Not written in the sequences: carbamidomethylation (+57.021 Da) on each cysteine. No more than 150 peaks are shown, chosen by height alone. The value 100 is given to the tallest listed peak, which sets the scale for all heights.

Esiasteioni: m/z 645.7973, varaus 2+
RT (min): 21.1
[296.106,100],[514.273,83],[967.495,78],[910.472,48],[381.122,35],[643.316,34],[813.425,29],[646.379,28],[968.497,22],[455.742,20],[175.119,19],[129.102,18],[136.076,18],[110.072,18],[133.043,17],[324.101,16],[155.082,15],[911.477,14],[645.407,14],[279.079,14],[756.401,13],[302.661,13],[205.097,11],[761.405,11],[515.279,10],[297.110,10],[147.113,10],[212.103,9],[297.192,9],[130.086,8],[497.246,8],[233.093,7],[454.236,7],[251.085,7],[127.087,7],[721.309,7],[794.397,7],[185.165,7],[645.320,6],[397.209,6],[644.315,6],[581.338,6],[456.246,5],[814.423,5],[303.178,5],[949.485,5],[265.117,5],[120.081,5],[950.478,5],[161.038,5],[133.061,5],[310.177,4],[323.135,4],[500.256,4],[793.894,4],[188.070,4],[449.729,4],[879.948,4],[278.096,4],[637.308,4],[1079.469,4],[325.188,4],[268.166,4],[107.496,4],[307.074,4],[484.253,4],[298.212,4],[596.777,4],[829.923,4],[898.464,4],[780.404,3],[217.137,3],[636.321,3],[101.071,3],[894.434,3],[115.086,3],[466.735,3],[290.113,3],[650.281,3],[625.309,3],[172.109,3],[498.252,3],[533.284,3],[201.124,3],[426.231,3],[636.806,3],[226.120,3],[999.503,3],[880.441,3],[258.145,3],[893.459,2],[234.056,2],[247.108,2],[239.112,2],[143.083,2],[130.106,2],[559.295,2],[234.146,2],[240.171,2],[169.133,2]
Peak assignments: int GP-CO 127.087; a1 133.043; imm(Y) 136.076; int GP 155.082; y1 175.119; int PN 212.103; int PGL 268.166; a2 296.106; a2 13C 297.110; y3 303.178; b2 324.101; int GPGL 325.188; b3 381.122; int PGLE 397.209; y9++ 455.742; y9++ 13C 456.246; y10++ 484.253; y5-NH3 497.246; y5-NH3 13C 498.252; y5 514.273; y5 13C 515.279; y6-H2O 625.309; y6 643.316; y6 13C 644.315; y7 756.401; y8 813.425; y8 13C 814.423; y9 910.472; y9 13C 911.477; y10-H2O 949.485; y10 967.495; y10 13C 968.497
What it could be: {"CYGPGLEPNGAR": "firm, 99%"}
PTMs: only the fixed ones
Molecular formula: C54H83N17O18S
Monoisotopic mass: 1289.5823 Da
Precursor error: -1.7 ppm
Backbone bonds with an ion: 8 of 11
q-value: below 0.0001
From protein: Filamin (EmuJ_000716400, A0A068YBP2)
Position in protein: 1391-1402
Observed mass: 1289.580 Da

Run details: Species sampled: Echinococcus multilocularis. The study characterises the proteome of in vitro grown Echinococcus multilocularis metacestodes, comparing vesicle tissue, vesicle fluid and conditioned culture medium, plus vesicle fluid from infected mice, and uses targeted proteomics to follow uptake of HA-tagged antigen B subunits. Conditions of this sample: material: metacestode vesicle tissue; method: nanoLC C18, Q Exactive, data-dependent label-free. Proteins were subjected to digestion with trypsin. Fragmented using HCD.